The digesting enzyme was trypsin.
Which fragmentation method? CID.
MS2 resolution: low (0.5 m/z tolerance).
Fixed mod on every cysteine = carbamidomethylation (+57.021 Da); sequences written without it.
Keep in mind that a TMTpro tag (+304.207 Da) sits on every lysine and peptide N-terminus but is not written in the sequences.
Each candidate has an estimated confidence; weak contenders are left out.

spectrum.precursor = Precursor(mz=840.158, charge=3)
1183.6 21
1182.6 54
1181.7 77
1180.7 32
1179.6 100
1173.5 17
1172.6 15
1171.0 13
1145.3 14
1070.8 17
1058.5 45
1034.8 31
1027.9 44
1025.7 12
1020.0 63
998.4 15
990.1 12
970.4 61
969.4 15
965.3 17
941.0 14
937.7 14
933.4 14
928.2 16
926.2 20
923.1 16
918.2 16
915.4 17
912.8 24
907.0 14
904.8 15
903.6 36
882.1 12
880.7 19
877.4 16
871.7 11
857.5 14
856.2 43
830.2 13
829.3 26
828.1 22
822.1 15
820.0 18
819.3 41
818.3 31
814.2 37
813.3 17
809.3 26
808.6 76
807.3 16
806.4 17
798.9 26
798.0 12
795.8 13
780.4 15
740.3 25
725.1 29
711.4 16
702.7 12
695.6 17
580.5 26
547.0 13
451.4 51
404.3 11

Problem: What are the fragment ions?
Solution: 451.4 is y1 +K, 580.5 is y2 +E, 695.6 is y3 +D, 808.6 is y4 +L, 1070.8 is y6 +FD, 965.3 is y11^2, 1058.5 is y13^2 +GE, 404.3 is b1 +V, 903.6 is b6, 725.1 is b8^2 +KL, 798.9 is b9^2 +F, 856.2 is b10^2 +D, 912.8 is b11^2 +L, 970.4 is b12^2 +D, 1034.8 is b13^2 +E, 1025.7 is b13-H2O^2, 904.8 is b6+i

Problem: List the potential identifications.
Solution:
#1 VGEVVDKLFDLDEK	0.99